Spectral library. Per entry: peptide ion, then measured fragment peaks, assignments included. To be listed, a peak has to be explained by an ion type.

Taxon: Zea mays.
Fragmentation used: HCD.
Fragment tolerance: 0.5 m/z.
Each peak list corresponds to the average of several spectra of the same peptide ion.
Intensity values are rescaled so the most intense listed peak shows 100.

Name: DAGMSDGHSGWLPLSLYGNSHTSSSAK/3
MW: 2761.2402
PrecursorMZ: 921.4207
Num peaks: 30
136.01 19 imm. Y
187.13 14 b2
244.11 26 b3
479.30 18 y5
569.94 23 y11^2
580.38 18 y6
656.57 31 b13^2
699.50 14 y7-H2O
717.51 18 y7
771.40 16 b8
775.15 38 y15^2
804.50 14 y8
840.49 21 y24^3 or b9-H2O
858.49 19 b9
918.53 19 y9
975.53 70 y10
976.54 26 y10 iso1
996.68 13 y19^2
1101.49 44 b11
1102.45 24 b11 iso1
1138.59 64 y11
1139.59 27 y11 iso1
1196.58 13 b12-H2O
1214.52 100 b12
1215.57 49 b12 iso1
1251.67 22 y12
1338.68 36 y13
1339.72 20 y13 iso1
1548.90 21 y15
1549.88 15 y15 iso1
Confidence: very strong, 99%

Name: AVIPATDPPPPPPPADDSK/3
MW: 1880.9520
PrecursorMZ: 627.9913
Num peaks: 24
143.11 35 a2
234.18 16 y2
462.42 30 y9^2
464.29 10 y4
559.51 29 y11^2
608.05 35 y12^2
632.38 30 y6
633.39 10 y6 iso1
650.47 11 b7-H2O
711.49 8 y7-H2O
729.42 70 y7
730.45 26 y7 iso1
765.49 19 b8
766.47 12 b8 iso1
808.52 11 y8-H2O
826.47 100 y8
827.48 36 y8 iso1
923.53 92 y9
924.52 37 y9 iso1
1020.58 54 y10
1021.60 18 y10 iso1
1117.67 12 y11
1214.67 14 y12
1215.71 6 y12 iso1
Confidence: very strong, 99%